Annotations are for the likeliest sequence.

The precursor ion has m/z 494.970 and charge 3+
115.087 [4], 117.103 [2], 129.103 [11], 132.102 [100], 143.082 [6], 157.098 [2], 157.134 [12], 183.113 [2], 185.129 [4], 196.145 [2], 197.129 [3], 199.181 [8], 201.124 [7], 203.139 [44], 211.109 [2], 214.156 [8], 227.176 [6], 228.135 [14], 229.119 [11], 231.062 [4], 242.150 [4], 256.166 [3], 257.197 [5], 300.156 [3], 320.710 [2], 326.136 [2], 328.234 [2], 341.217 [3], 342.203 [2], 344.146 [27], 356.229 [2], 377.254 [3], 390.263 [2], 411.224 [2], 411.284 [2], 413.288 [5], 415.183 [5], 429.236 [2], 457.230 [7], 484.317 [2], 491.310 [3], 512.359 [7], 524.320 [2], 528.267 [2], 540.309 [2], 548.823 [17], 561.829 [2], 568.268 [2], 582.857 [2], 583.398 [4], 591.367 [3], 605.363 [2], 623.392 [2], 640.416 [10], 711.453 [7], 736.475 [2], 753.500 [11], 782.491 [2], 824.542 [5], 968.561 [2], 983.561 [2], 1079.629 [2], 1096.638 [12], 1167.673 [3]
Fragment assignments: y1 +L = 132.10, y2 +A = 203.14, b2 +KK = 257.20, b2^2+ = 129.10, b4 +GV = 413.29, b5 +V = 512.36, b6 +Q = 640.42, b6^2+ = 320.71, b7 +I = 753.50, b7^2+ = 377.25, b9^2+ +LD = 491.31, b10 +D = 1096.64, b10^2+ = 548.82, b11^2+ +L = 605.36, y2-H2O = 185.13, y3-H2O = 256.17, b6-NH3 = 623.39, b7-NH3 = 736.48, b10-NH3^2+ = 540.31, AA-CO internal = 115.09, AA internal = 143.08, GV internal = 157.10, IL-CO internal = 199.18, LD-CO internal = 201.12, QI-CO internal = 214.16, IL internal = 227.18, VQ internal = 228.14, LD internal = 229.12, DD internal = 231.06, QI internal = 242.15, DLA internal = 300.16, VQI internal = 341.22, ILD internal = 342.20, LDD internal = 344.15, DDLA internal = 415.18, ILDD internal = 457.23
Match: KKGVVQILDDLAAL [0.99]
Molecular formula: C67H119N17O20 | Calculated mass: 1481.8817 Da | Matched intensity: 82% | Backbone bonds with an ion: 10 of 13 | From protein: Viral histone-like protein (hupB, A0A0K2GIF8) | Taxon: Nitrospira moscoviensis | Precursor neutral mass: 1481.888 Da | Residues the ladder does not order: G3-V4, L8-D9

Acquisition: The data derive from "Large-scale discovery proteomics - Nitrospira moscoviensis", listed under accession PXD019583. Sample origin: Nitrospira moscoviensis. Proteins were digested with chymotrypsin. What were the spectra measured on? Q Exactive.